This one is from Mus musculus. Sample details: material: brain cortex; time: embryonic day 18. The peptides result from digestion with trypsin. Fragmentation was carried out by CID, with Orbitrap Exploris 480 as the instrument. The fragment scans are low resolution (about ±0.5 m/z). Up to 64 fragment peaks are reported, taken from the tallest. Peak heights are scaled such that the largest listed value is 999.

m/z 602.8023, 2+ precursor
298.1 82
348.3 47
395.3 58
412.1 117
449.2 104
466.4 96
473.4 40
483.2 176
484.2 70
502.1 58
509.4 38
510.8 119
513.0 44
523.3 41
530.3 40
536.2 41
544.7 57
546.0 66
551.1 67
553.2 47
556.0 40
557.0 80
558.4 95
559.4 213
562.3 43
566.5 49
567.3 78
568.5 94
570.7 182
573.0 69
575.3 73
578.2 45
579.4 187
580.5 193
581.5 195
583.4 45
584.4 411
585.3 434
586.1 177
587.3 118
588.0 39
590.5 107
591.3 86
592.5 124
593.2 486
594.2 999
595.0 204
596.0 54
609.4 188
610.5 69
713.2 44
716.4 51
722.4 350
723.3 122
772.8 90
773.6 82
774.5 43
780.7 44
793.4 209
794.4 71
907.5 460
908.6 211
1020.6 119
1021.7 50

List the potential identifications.
SPINAIC(+57.02)TNSK (prob. 99%)

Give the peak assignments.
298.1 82 b(3)
348.3 47 y(3)
395.3 58 b(4)-NH3
412.1 117 b(4)
449.2 104 y(4)
466.4 96 b(5)-NH3
473.4 40 ?
483.2 176 b(5)
484.2 70 b(5) iso1
502.1 58 ?
509.4 38 ?
510.8 119 y(9)^2+
513.0 44 ?
523.3 41 ?
530.3 40 ?
536.2 41 ?
544.7 57 ?
546.0 66 ?
551.1 67 ?
553.2 47 ?
556.0 40 ?
557.0 80 ?
558.4 95 ?
559.4 213 y(10)^2+
562.3 43 ?
566.5 49 ?
567.3 78 ?
568.5 94 ?
570.7 182 ?
573.0 69 ?
575.3 73 ?
578.2 45 ?
579.4 187 b(6)-NH3
580.5 193 ?
581.5 195 ?
583.4 45 ?
584.4 411 ?
585.3 434 ?
586.1 177 ?
587.3 118 ?
588.0 39 ?
590.5 107 ?
591.3 86 ?
592.5 124 ?
593.2 486 ?
594.2 999 precursor-H2O^2+
595.0 204 ?
596.0 54 ?
609.4 188 y(5)
610.5 69 y(5) iso1
713.2 44 ?
716.4 51 ?
722.4 350 y(6)
723.3 122 y(6) iso1
772.8 90 ?
773.6 82 ?
774.5 43 ?
780.7 44 ?
793.4 209 y(7)
794.4 71 y(7) iso1
907.5 460 y(8)
908.6 211 y(8) iso1
1020.6 119 y(9)
1021.7 50 y(9) iso1

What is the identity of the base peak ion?
m/z 594.2 is labelled precursor-H2O^2+, which refers to the whole peptide after loss of water.

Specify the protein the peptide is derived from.
Kinesin-like protein KIF21B (Kif21b, Q9QXL1), residues 1590 to 1600.

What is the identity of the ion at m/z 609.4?
Peak at m/z 609.4, assigned y(5): the last 5 residues (CTNSK), charge 1+.